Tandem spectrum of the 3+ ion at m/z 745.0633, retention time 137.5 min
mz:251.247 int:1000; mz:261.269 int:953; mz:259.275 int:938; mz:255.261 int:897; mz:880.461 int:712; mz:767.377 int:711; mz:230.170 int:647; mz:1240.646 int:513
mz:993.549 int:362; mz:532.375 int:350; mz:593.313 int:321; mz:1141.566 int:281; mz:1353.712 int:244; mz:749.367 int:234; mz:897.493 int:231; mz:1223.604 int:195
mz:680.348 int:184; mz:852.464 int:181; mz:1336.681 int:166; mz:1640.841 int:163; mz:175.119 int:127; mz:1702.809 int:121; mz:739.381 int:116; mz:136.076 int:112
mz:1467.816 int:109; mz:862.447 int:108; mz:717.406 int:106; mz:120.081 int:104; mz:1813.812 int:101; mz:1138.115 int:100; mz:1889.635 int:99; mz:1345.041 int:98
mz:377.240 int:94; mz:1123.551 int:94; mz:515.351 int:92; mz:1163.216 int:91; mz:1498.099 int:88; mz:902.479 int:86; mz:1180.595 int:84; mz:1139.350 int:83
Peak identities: y1+ +R = 175.119; y2+ +K[TMT6plex] = 532.375; y5+ +YSD = 897.493; y7+ +ED = 1141.566; y8+ +V = 1240.646; y9+ +I = 1353.712; y12+ +SSL = 1640.841; b1+ +[TMT6plex]-F = 377.240; b3+ +TD = 593.313; b4+ +S = 680.348; b5+ +S = 767.377; b6+ +L = 880.461; b7+ +I = 993.549; b10+ +VED = 1336.681; y2-NH3+ = 515.351; y4-NH3+ = 717.406; y7-H2O+ = 1123.551; y8-NH3+ = 1223.604; b5-H2O+ = 749.367; b6-H2O+ = 862.447; a6+ = 852.464; parent-NH3+++ = 739.381; imm(F) = 120.081; imm(Y) = 136.076; cleaved tag = 230.170
Possible sequences:
1. [TMT6plex]-FTDSSLIVEDYSDK[TMT6plex]R, probability 99%
Chemical formula: C93[13C]8H159N21[15N]2O33 | Calculated mass: 2232.1680 Da | Error: +0.0 ppm | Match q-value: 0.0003 | Residues the ladder does not order: T2-D3, E9-D10, Y11-D13

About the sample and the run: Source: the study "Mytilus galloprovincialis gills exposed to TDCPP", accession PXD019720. This sample is of Mytilus galloprovincialis origin. Experimental condition: run type: fraction series; material: gills; mixed conditions: control, solvent control (acetone) and TDCPP 10 µg/L at 7 and 28 days; extract: high pH reversed-phase peptide fraction; fraction: fraction 4. Enzymatic digestion was performed using trypsin. For these measurements the instrument was LTQ Orbitrap Elite.